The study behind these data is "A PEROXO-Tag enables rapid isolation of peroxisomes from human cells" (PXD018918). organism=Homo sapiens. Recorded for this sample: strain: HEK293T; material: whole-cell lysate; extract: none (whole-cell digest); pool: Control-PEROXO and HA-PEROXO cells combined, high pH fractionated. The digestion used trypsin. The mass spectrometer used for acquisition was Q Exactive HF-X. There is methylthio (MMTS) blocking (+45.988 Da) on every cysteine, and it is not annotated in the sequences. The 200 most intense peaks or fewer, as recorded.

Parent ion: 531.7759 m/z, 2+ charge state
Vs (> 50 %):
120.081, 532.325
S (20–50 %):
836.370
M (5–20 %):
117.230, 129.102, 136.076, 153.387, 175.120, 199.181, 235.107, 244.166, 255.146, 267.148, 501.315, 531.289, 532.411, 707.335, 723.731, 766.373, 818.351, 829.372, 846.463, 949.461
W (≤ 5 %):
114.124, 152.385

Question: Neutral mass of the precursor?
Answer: It comes to 1061.537 Da, via (m/z − 1.00728) × 2.

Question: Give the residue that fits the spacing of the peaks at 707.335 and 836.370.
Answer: Gap of 129.035 observed, consistent with residue mass 129.043 for glutamate (E).

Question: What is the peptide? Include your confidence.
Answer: LLEGCLVGGR
P(correct): 0.99
Alternatives: -

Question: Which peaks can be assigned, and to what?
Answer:
836.370: y8
199.181: a2
707.335: y7
175.120: y1
949.461: y9
501.315: y5

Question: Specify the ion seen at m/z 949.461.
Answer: m/z 949.461 is labelled y9, which refers to the last 9 residues (LEGCLVGGR), charge 1+.

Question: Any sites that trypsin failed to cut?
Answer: None present.

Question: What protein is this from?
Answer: NADH dehydrogenase [ubiquinone] flavoprotein 1, mitochondrial (NDUFV1, P49821), residues 138 to 147.